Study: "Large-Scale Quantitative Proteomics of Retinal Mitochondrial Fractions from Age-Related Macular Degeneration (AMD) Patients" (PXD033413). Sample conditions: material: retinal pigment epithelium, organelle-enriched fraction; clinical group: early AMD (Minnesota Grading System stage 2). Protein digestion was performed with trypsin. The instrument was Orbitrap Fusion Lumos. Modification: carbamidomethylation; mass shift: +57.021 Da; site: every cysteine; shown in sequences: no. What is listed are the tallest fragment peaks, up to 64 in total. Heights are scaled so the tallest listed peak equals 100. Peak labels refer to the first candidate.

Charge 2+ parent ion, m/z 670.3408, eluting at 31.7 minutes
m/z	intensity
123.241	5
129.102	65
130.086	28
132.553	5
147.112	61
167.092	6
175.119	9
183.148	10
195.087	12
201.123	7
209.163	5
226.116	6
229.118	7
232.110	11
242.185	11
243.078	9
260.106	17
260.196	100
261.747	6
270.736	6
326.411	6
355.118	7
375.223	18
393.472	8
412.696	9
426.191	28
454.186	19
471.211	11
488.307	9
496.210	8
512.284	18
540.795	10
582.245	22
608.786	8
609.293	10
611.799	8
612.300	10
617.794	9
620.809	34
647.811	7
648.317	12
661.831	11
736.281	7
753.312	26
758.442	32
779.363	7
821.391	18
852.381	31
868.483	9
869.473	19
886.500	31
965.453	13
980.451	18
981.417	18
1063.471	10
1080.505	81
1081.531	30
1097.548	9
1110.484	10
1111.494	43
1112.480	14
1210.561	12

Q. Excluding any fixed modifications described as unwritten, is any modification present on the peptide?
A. No modifications to list.

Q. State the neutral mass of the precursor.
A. Multiplying (m/z − 1.00728) by 2 gives a neutral mass of 1338.667 Da.

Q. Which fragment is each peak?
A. y2 = 260.20 | b10 = 1080.51 | y1-H2O = 129.10 | y1 = 147.11 | y11^2 = 620.81 | y7 = 758.44 | b8 = 852.38 | y8 = 886.50 | y1-NH3 = 130.09 | a4 = 426.19 | b7 = 753.31 | b5 = 582.25 | y8-NH3 = 869.47 | b4 = 454.19 | y9^2 = 512.28 | y3 = 375.22 | b2 = 260.11 | b9 = 965.45 | GH internal = 195.09 | precursor-NH3^2 = 661.83 | a2 = 232.11 | y2-H2O = 242.19 | y10^2 = 540.80 | y11-NH3^2 = 612.30 | b10-NH3 = 1063.47 | y4 = 488.31 | y8-H2O = 868.48 | y11-H2O^2 = 611.80 | LD-CO internal = 201.12 | CGH internal = 355.12 | LD internal = 229.12 | b7-NH3 = 736.28 | GH-CO internal = 167.09

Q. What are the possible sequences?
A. VCGHQGNVLDIK
Reliability: firm

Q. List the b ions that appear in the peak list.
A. b2, b4, b5, b7, b8, b9 and b10.

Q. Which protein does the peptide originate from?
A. Coronin-2B (CORO2B, Q9UQ03), residues 83 to 94.

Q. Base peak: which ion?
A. The identity of the m/z 260.196 peak is y2: the last 2 residues (IK), charge 1+.

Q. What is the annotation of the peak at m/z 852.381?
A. The ion at m/z 852.381 is b8, corresponding to the first 8 residues (VCGHQGNV), charge 1+.